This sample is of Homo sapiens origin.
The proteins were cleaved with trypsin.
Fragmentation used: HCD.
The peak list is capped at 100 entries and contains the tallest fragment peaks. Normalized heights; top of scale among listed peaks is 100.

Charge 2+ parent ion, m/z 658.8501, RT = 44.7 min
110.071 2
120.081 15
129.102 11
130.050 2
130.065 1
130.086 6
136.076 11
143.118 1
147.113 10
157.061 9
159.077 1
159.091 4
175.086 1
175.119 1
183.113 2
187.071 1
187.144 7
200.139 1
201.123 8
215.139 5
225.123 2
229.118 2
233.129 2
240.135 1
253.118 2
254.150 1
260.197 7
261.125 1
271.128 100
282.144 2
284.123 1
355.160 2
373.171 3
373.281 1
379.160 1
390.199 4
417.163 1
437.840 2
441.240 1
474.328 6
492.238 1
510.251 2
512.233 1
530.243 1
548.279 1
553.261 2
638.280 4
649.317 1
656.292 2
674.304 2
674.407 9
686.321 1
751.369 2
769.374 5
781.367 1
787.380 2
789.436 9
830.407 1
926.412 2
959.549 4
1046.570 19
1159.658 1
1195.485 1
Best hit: [Acetyl]-DLSGLDAETLLK
Confidence: 99%
Modifications: acetylation on the N-terminus; Mass error: -1.1 ppm; Share of listed intensity explained: 68%; Bond coverage: 8 of 11; Protein: Tyrosine-protein phosphatase non-receptor type 6 (PTPN6, P29350); Residues: 8-19; Neutral mass: 1315.686 Da; Stretches of unproven order: S3-L5, A7-E8
Marked peaks:
y1 +K: 147.113
y2 +L: 260.197
y3 +L: 373.281
y4 +T: 474.328
y6 +AE: 674.407
y7 +D: 789.436
y10 +SGL: 1046.570
y11 +L: 1159.658
b2 +[Acetyl]-DL: 271.128
y1-H2O: 129.102
y1-NH3: 130.086
b2-H2O: 253.118
b5-H2O: 510.251
b9-H2O: 926.412
a1: 130.050
int. DA-CO: 159.077
int. LS-H2O: 183.113
int. DA: 187.071
int. TL-CO: 187.144
int. LS: 201.123
int. TL: 215.139
int. LD: 229.118
int. SGLD: 373.171
int. DAET: 417.163